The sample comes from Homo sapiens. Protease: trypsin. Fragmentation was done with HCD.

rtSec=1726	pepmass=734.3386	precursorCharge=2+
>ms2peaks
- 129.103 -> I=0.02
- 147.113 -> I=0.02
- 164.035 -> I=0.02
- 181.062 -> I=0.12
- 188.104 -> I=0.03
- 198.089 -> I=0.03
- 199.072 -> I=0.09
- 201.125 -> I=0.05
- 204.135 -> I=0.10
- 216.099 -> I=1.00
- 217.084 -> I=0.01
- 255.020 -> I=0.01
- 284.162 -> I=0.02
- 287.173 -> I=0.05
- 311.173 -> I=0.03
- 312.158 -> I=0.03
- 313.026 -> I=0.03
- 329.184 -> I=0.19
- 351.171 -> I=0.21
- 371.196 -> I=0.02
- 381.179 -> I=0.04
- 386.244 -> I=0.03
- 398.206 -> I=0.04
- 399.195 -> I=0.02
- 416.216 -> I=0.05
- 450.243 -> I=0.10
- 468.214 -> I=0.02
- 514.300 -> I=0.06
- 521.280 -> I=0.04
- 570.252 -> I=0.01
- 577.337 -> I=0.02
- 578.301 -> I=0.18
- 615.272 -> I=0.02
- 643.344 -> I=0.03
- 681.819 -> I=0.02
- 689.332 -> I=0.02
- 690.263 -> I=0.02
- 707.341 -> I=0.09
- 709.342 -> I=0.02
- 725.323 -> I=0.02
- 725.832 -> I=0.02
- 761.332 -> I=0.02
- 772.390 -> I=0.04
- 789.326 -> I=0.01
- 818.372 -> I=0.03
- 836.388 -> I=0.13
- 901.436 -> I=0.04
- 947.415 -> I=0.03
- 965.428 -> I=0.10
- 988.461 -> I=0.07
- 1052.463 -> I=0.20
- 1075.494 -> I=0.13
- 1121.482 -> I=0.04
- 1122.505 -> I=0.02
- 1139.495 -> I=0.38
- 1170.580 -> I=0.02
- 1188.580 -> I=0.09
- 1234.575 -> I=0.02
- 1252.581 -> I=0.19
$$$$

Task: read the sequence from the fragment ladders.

The precursor is at m/z 734.3386, its charge is 2+, and its neutral mass is 1466.663 Da.

y fragments, read from the C-terminus, starting with one water and one proton (19.018):
y1 147.113: +128.095 = K
y2 204.135: +57.022 = G
y3 351.171: +147.036 = M(+15.99)
y4 450.243: +99.072 = V
y5 521.280: +71.037 = A
y6 578.301: +57.021 = G
y7 707.341: +129.040 = E
y8 836.388: +129.047 = E
y9 965.428: +129.040 = E
y10 1052.463: +87.035 = S
y11 1139.495: +87.032 = S
y12 1252.581: +113.086 = L/I
End of the y ladder to MH+: 215.09 = a gap, perhaps N + T, or Q + S

b series, read from the N-terminus, starting from a proton (1.007):
b2 216.099: +215.092 = a gap, perhaps N + T, or Q + S
b3 329.184: +113.085 = L/I
b4 416.216: +87.032 = S
b(n) 761.332: +345.116 = an unassigned stretch

So far the sequence reads (215.092 Da)LSSEEEGAVM[Oxidation]GK, with masses in place of the unread parts. L is written for L/I.

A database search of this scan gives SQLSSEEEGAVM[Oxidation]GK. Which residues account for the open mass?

SQ accounts for the 215.092 gap (calc. 215.091).
Calculated mass 1466.656 Da; observed 1466.663 Da.

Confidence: 99%
Peaks accounted for:
216.099 → b2
1139.495 → y11
351.171 → y3
1052.463 → y10
1252.581 → y12
329.184 → b3
578.301 → y6
836.388 → y8
1075.494 → y11-CH4SO
450.243 → y4
965.428 → y9
204.135 → y2
707.341 → y7
1188.580 → y12-CH4SO
199.072 → b2-NH3
988.461 → y10-CH4SO
514.300 → y6-CH4SO
416.216 → b4
201.125 → LS internal
287.173 → y3-CH4SO
521.280 → y5
1121.482 → y11-H2O
772.390 → y8-CH4SO
901.436 → y9-CH4SO
398.206 → b4-H2O
386.244 → y4-CH4SO
188.104 → a2
643.344 → y7-CH4SO
198.089 → b2-H2O
312.158 → b3-NH3
818.372 → y8-H2O
947.415 → y9-H2O
311.173 → b3-H2O
1234.575 → y12-H2O
689.332 → y7-H2O
725.832 → prec-NH3 2+
615.272 → b6-NH3
681.819 → y13-H2O 2+
147.113 → y1
761.332 → b7
129.103 → y1-H2O
217.084 → SE internal
570.252 → y11 2+